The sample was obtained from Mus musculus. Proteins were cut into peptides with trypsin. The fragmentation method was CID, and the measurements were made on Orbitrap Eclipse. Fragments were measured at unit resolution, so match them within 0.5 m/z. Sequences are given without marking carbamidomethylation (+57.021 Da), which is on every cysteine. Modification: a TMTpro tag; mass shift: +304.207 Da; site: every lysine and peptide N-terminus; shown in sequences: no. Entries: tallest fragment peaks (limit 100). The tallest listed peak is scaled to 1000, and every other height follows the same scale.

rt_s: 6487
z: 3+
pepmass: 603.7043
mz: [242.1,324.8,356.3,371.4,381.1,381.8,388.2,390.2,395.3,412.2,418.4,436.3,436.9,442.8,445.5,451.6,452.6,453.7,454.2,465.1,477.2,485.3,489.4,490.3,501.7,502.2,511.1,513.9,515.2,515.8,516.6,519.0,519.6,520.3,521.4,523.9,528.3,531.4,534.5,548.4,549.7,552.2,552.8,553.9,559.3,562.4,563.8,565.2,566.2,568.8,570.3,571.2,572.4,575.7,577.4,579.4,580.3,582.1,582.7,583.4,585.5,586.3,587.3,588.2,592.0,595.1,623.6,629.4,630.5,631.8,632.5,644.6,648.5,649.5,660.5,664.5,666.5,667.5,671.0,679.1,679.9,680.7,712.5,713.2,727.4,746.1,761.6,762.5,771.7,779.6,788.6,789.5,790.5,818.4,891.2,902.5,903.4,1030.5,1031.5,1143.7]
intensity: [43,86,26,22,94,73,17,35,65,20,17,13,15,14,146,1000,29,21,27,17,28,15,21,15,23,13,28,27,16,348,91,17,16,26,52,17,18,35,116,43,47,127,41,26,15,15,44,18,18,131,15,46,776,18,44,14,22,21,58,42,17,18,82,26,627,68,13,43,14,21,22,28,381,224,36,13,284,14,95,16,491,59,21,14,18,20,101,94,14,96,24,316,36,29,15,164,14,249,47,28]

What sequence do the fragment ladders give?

With a charge of 3+, the precursor at m/z 603.7043 amounts to 1808.091 Da as a neutral molecule.

y series, read from the C-terminus, beginning at water plus a proton (19.018):
y2 552.2: +533.2 = a gap, perhaps K(+304.21) + T
y3 666.5: +114.3 = N
y4 779.6: +113.1 = L/I
How far from the last y ion to MH+? 1029.5 = residues left unassigned

The b series is read from the N-terminus and starts from a proton (1.007):
b2 531.4: +530.4 = a gap, perhaps E + P, or L/I + L/I, after taking off the terminal +304.21
b3 660.5: +129.1 = E
b4 789.5: +129.0 = E
b5 902.5: +113.0 = L/I
b6 1030.5: +128.0 = Q
b7 1143.7: +113.2 = L/I
Last b ion to whole peptide (MH+, less water): 647.4 = residues left unassigned

So far the sequence reads <530.4>EELQLN<533.2>, with masses in place of the unread parts. L = Leu or Ile.

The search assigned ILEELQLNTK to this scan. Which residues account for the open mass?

530.4: (+304.21)-IL, 530.375 by calculation
533.2: TK(+304.21), 533.350 by calculation
Calculated mass 1808.090 Da; observed 1808.091 Da.

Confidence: high
Matched peaks: 451.6: b5^2, 572.4: b7^2, 679.9: b9^2, 648.5: y3-18, 515.8: b6^2, 789.5: b4, 666.5: y3, 1030.5: b6, 902.5: b5, 445.5: y5-18^2, 552.2: y2, 761.6: y4-18 or a4, 779.6: y4, 671.0: b9-18^2, 1031.5: b6 M+1, 629.4: b8^2, 790.5: b4 M+1, 660.5: b3, 531.4: b2, 1143.7: b7, 511.1: y6^2, 632.5: a3, 903.4: b5 M+1, 667.5: y3 M+1